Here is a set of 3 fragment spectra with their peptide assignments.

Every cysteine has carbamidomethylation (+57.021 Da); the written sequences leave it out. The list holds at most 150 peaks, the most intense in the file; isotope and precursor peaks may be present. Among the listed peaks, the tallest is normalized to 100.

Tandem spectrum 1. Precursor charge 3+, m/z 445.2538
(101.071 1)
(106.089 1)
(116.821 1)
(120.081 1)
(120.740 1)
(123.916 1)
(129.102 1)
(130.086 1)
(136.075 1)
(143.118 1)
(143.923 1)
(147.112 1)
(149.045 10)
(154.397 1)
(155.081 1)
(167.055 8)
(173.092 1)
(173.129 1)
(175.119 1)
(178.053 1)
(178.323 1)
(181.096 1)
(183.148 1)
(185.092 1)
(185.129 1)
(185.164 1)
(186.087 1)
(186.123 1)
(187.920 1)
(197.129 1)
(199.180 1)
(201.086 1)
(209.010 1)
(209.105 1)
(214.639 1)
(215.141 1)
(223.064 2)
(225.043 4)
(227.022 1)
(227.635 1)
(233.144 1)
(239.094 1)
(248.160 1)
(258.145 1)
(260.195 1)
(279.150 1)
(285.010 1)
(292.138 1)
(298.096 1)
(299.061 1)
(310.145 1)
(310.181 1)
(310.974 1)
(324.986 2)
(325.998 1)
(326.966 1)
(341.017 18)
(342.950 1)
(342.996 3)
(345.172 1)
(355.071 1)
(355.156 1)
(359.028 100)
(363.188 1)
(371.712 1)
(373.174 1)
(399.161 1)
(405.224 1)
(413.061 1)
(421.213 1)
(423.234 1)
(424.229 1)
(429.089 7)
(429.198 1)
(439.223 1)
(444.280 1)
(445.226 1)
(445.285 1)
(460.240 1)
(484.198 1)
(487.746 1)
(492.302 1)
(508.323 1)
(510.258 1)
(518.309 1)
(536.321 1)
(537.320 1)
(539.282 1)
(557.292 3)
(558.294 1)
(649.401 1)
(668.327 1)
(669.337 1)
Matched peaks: 101.071: immonium Q; 129.102: y(1)-H2O; 130.086: y(1)-NH3; 147.112: y(1); 173.092: y(3)-H2O++; 209.105: b(2); 258.145: y(2)-H2O; 279.150: y(5)++; 292.138: b(3)-H2O; 345.172: y(3)-H2O; 363.188: y(3); 405.224: b(4)-H2O; 423.234: b(4); 460.240: y(4); 508.323: a(5); 518.309: b(5)-H2O; 536.321: b(5); 537.320: b(5) 13C; 539.282: y(5)-H2O; 557.292: y(5); 558.294: y(5) 13C; 649.401: b(6); 668.327: y(6)-NH3
Leading candidate: AHTLILQPPSEK
Confidence: fairly confident
From protein: Endoplasmic reticulum transmembrane helix translocase (ATP13A1, Q9HD20)
Taxon: Homo sapiens

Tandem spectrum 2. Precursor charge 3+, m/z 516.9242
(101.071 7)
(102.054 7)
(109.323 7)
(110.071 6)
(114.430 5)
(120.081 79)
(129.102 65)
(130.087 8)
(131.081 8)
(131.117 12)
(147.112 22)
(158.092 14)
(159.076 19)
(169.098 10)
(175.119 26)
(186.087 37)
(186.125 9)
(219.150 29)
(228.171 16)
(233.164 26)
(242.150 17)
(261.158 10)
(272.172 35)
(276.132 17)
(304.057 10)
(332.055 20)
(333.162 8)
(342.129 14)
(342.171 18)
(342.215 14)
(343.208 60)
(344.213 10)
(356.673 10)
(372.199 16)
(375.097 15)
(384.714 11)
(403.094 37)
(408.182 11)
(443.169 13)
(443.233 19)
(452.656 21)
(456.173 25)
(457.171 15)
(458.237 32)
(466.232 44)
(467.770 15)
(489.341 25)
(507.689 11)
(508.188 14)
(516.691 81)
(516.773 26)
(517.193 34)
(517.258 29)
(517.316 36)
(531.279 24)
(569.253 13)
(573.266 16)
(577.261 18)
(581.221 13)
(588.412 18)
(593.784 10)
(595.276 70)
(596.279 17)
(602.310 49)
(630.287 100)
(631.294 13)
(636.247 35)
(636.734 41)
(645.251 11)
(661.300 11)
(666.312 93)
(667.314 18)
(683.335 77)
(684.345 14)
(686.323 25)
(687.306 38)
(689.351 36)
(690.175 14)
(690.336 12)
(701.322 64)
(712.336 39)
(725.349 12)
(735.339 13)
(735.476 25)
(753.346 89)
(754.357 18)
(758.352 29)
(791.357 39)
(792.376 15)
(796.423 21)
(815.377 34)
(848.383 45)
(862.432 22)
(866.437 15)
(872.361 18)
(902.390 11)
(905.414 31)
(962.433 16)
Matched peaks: 102.054: immonium E; 129.102: y(1)-H2O; 130.087: y(1)-NH3; 147.112: y(1); 228.171: b(2); 333.162: b(6)-H2O++; 342.129: int PED; 342.171: b(6)++; 342.215: b(3); 456.173: int NPED; 466.232: y(4); 531.279: y(5)-CH4SO; 577.261: y(5)-H2O; 595.276: y(5); 596.279: y(5) 13C; 661.300: y(12)++; 666.312: y(6); 667.314: y(6) 13C; 683.335: b(6); 689.351: y(7)-CH4SO; 725.349: y(13)++; 735.339: y(7)-H2O; 753.346: y(7); 796.423: b(7); 866.437: y(8)
Leading candidate: VKNPEDLSAETM(+15.99)AK
Confidence: confident
From protein: Protein phosphatase methylesterase 1 (PPME1, Q9Y570)
Taxon: Homo sapiens

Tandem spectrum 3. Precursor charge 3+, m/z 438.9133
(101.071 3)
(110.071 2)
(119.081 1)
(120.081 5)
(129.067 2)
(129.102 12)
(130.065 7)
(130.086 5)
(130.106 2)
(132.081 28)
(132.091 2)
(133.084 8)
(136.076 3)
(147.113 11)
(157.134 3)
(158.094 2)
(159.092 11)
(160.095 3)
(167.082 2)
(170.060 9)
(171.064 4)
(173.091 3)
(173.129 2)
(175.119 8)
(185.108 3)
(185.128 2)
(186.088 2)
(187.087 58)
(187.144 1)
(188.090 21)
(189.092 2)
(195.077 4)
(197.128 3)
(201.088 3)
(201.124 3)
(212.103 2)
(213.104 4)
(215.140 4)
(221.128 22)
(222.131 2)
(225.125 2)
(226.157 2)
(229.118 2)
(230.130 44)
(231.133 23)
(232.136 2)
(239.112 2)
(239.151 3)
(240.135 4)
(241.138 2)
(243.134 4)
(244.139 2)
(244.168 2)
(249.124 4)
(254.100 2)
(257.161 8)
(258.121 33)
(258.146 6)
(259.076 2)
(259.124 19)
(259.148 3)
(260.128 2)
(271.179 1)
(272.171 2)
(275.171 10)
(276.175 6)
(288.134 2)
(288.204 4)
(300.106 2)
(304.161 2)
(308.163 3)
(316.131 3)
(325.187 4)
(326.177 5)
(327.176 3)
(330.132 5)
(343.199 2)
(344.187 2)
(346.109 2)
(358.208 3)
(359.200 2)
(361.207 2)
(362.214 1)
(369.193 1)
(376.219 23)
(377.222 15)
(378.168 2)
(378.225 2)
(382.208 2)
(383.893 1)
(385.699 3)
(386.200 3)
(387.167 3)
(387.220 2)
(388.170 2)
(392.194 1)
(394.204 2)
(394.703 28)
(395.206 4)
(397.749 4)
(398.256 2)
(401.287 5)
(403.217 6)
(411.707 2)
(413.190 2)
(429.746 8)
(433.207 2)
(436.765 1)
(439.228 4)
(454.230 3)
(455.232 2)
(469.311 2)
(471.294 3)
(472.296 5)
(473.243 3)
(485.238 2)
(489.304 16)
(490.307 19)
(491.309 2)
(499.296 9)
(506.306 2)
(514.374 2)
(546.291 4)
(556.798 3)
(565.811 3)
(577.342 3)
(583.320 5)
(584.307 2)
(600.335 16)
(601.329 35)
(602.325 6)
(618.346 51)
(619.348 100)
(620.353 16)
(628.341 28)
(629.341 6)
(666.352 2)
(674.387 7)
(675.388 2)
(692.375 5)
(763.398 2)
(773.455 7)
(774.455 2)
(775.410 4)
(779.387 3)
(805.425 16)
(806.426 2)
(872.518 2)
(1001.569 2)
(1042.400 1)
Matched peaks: 157.134: a(2); 158.094: y(1)-NH3; 175.119: y(1); 185.128: b(2); 304.161: y(2); 376.219: b(7)-H2O++; 433.207: y(3); 436.765: y(7)++; 546.291: y(4); 556.798: y(9)-H2O++; 565.811: y(9)++; 601.329: y(10)++; 674.387: y(5); 675.388: y(5) 13C; 773.455: y(6); 774.455: y(6) 13C; 872.518: y(7); 1001.569: y(8)
Leading candidate: IAEEVVKIEER
Confidence: fairly confident
From protein: Cytoplasmic dynein 2 heavy chain 1 (DYNC2H1, Q8NCM8)
Taxon: Homo sapiens

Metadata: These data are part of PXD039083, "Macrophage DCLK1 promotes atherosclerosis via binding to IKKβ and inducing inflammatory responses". The sample under study is from Homo sapiens. Sample details: strain: HEK293T; material: cell lysate immunoprecipitate; genotype: Flag-DCLK1 overexpression; extract: co-immunoprecipitation. Peptides were produced with trypsin as the protease. Peptides were fragmented with HCD and the spectra were recorded on Q Exactive Plus.